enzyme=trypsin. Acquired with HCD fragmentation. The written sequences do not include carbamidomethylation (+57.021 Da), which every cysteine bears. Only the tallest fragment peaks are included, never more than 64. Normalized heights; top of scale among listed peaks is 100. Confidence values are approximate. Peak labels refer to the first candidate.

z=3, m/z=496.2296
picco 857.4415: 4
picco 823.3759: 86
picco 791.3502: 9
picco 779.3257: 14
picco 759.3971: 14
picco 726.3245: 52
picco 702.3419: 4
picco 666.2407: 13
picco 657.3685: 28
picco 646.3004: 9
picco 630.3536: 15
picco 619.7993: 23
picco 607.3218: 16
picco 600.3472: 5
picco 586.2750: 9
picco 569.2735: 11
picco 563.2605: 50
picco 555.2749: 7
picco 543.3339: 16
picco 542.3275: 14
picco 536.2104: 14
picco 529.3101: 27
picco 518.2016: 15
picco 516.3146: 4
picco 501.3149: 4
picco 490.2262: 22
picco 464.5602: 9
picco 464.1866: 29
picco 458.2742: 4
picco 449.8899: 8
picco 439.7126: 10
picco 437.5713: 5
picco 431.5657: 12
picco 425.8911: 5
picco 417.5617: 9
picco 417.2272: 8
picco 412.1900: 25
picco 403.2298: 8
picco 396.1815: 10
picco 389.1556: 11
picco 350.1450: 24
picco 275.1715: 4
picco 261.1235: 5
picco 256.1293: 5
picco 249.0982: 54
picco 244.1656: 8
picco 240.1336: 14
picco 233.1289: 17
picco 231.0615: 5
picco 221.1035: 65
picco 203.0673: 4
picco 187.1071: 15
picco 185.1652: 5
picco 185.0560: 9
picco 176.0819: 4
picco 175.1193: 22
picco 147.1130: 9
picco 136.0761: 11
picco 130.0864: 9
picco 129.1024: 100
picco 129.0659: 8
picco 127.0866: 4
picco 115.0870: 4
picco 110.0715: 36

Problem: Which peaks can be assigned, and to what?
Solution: 110.0715 -> imm H; 136.0761 -> imm Y; 175.1193 -> y1; 221.1035 -> a2; 233.1289 -> internal PY-CO; 249.0982 -> b2; 261.1235 -> internal PY; 350.1450 -> b3; 389.1556 -> b4-H2O; 412.1900 -> y6^2; 464.1866 -> y3; 490.2262 -> p-H2O^3; 518.2016 -> b5-H2O; 536.2104 -> b5; 563.2605 -> y4; 569.2735 -> y9^2; 619.7993 -> y10^2; 646.3004 -> b6-H2O; 726.3245 -> y5; 823.3759 -> y6

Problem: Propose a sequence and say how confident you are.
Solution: (-17.03)-QHTGEKPYVCER (99%)

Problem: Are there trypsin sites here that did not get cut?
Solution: No.

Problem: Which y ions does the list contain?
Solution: y1, y3, y4, y5, y6, y9 and y10.

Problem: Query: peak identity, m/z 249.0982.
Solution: You are looking at b2 at m/z 249.0982, which corresponds to the first 2 residues (QH), charge 1+.